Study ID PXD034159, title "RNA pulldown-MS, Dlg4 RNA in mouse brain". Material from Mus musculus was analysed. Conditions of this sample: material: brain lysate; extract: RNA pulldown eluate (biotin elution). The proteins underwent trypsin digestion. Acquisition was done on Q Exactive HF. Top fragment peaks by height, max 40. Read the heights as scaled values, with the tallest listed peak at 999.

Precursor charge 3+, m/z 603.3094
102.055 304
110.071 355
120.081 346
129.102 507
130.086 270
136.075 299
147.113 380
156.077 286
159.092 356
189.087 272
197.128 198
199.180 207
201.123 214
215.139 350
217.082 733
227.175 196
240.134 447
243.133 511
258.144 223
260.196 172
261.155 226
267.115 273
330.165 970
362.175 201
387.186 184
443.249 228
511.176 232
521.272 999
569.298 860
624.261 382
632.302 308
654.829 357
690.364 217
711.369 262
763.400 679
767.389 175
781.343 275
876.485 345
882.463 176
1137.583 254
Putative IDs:
- GSLELGNPSAAHLGDELK: 90%
Molecular formula: C77H126N22O28
Calculated mass: 1806.9112 Da
Matched intensity: 33%
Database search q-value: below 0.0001
From protein: Supervillin (Svil, Q8K4L3)
Residues the ladder does not order: G1-L3, G6-N7, P8-A10, A11-E16
Peak annotations:
102.055 304 imm. E
110.071 355 imm. H
120.081 346 unknown
129.102 507 y1-H2O
130.086 270 y1-NH3
136.075 299 unknown
147.113 380 y1
156.077 286 unknown
159.092 356 unknown
189.087 272 unknown
197.128 198 unknown
199.180 207 unknown
201.123 214 unknown
215.139 350 unknown
217.082 733 unknown
227.175 196 unknown
240.134 447 b3-H2O
243.133 511 unknown
258.144 223 b3
260.196 172 y2
261.155 226 unknown
267.115 273 unknown
330.165 970 unknown
362.175 201 unknown
387.186 184 b4
443.249 228 unknown
511.176 232 unknown
521.272 999 unknown
569.298 860 y11 2+
624.261 382 unknown
632.302 308 unknown
654.829 357 y13 2+
690.364 217 unknown
711.369 262 y14 2+
763.400 679 unknown
767.389 175 unknown
781.343 275 unknown
876.485 345 unknown
882.463 176 y8
1137.583 254 y11
Probably co-isolated: TDLLLEPYNK [z=2] - 217.082 b2; 261.155 y2; 330.165 b3; 443.249 b4; 521.272 y4; 763.400 y6; 876.485 y7